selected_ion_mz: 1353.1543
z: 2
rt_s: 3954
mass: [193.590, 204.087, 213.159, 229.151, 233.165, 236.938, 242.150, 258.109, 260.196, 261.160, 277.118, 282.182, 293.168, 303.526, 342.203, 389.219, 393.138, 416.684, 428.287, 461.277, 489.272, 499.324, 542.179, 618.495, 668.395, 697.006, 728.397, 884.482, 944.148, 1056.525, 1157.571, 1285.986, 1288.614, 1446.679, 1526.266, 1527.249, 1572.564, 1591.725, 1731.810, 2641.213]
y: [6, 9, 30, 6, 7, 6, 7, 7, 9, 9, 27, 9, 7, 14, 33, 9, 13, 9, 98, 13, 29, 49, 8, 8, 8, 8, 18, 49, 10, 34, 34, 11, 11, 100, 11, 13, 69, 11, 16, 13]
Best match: IVEFLQEDGEVSAMTGDGVNDAPALK 99%
PTMs: none | Chemical formula: C116H185N29O43S | Matched intensity: 71% | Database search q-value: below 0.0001 | Neutral mass: 2704.294 Da
Fragment assignments:
  213.16 b2
  233.17 FL-CO internal
  242.15 LQ internal
  258.11 QE internal
  260.20 y2
  261.16 FL internal
  277.12 EF internal
  282.18 PAL internal
  342.20 b3
  389.22 FLQ internal
  428.29 y4
  461.28 a4
  489.27 b4
  499.32 y5
  728.40 y7
  884.48 y9
  1056.53 y11
  1157.57 y12
  1288.61 y13
  1446.68 y15
  1731.81 y18

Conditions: The sample analysed here came from Schistosoma mansoni. Experimental condition: material: esophageal fragment; time: adult, 45 days after mouse infection. The digestion used trypsin.